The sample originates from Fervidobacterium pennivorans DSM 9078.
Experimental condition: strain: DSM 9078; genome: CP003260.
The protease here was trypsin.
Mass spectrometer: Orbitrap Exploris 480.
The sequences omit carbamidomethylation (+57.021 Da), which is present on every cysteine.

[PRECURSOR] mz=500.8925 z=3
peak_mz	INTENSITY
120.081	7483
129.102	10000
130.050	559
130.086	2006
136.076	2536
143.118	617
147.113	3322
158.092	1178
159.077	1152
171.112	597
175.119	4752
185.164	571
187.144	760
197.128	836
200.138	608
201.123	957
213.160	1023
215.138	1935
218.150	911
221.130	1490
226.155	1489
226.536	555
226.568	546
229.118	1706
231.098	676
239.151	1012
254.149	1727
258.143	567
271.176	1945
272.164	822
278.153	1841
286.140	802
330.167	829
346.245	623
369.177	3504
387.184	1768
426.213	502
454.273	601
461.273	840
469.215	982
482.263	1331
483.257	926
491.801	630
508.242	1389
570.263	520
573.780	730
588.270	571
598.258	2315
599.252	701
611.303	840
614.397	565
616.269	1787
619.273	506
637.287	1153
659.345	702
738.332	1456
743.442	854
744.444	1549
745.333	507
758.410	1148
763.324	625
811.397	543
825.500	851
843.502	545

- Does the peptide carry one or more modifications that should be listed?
  No reportable modification.

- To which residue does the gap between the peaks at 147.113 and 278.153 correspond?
  Spacing 131.040 -> methionine (M), residue mass 131.040.

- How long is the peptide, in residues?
  Number of residues: 12.

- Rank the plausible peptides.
  ENRSEFTETEMK [confident, 99%]

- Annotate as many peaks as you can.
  {"immonium F": 120.08, "y1-18": 129.10, "y1-17": 130.09, "y1": 147.11, "y2": 278.15, "b4-18": 469.22, "y4": 508.24, "a5": 588.27, "b5-18": 598.26, "b5": 616.27, "y5-18": 619.27, "y5": 637.29, "y6": 738.33, "b6-18": 745.33}

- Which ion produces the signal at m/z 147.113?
  m/z 147.113 = y1; the last residue (K), charge 1+.

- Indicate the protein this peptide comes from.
  Cysteine synthase (Ferpe_1992, H9UEU7), residues 438 to 449.

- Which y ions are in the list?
  y1, y2, y4, y5 and y6.

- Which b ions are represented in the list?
  b5.